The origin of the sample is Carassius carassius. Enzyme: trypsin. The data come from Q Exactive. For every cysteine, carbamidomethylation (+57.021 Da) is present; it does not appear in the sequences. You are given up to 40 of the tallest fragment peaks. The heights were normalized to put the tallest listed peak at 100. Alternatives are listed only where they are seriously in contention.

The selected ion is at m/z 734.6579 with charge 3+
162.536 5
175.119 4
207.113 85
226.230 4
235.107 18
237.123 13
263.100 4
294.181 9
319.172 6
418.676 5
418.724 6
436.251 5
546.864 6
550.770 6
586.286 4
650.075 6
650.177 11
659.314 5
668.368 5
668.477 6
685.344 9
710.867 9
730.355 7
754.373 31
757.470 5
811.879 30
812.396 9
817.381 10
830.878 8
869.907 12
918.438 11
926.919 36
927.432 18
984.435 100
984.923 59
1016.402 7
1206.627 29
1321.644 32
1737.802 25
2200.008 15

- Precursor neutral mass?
  The value is 2200.952 Da, the product of (m/z − 1.00728) and 3.

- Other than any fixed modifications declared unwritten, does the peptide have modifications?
  No.

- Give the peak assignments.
  207.113 → a2
235.107 → b2
294.181 → y2
436.251 → y4
710.867 → y14^2+
754.373 → y15^2+
811.879 → y16^2+
926.919 → y18^2+
984.435 → y19^2+
1206.627 → y12
1321.644 → y13
1737.802 → y17

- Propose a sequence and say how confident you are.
  1. SFDDDDSVDGSRPSSAQAAFK, 0.99

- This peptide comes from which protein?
  CLIP-associating protein 2 isoform X1 (clasp2, A0A6P6RGA5, Carassius auratus), residues 242 to 262; it is shared, with other genes numbering 1.

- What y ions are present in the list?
  y2, y4, y12, y13, y14, y15, y16, y17, y18 and y19.